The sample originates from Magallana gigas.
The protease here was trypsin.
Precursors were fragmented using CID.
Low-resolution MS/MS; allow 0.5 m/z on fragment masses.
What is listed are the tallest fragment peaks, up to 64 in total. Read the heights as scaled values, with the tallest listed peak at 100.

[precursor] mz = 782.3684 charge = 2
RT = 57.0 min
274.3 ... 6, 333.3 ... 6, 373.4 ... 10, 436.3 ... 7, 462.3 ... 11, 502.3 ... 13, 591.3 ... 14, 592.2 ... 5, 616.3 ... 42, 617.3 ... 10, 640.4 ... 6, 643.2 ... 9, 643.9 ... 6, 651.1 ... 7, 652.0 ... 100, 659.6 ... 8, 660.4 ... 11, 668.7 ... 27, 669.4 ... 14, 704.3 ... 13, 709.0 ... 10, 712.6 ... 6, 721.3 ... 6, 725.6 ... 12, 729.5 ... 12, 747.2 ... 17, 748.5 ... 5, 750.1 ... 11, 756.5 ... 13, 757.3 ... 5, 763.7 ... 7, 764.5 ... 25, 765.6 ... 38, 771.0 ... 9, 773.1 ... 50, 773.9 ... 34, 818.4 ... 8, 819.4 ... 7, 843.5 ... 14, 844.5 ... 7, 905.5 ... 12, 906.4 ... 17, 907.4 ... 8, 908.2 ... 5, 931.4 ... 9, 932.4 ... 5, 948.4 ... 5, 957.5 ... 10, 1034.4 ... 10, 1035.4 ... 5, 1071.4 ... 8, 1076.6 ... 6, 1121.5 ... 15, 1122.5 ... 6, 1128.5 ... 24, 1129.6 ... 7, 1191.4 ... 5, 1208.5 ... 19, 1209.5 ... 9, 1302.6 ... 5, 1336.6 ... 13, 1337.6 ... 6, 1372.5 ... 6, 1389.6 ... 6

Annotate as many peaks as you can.
652.0 = y11²⁺ | 773.1 = prec-H2O²⁺ | 616.3 = y5 | 1128.5 = y10 | 843.5 = y7 | 704.3 = b6-NH3 | 502.3 = y4 | 729.5 = y6 | 373.4 = y3 | 709.0 = y12²⁺ | 617.3 = y5 13C | 1034.4 = a9 | 957.5 = y8 | 931.4 = b8-NH3 | 1071.4 = y9 | 818.4 = b7-NH3 | 1129.6 = y10 13C | 436.3 = b3 | 844.5 = y7 13C | 274.3 = y2 | 721.3 = b6 | 1389.6 = b12 | 1372.5 = b12-NH3 | 1302.6 = y11 | 932.4 = b8-NH3 13C | 948.4 = b8 | 1191.4 = b10

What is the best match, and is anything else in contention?
FNC(pam)GNNNINEVVR
Match probability: 90%
Other candidates: none

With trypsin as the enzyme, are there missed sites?
No missed sites.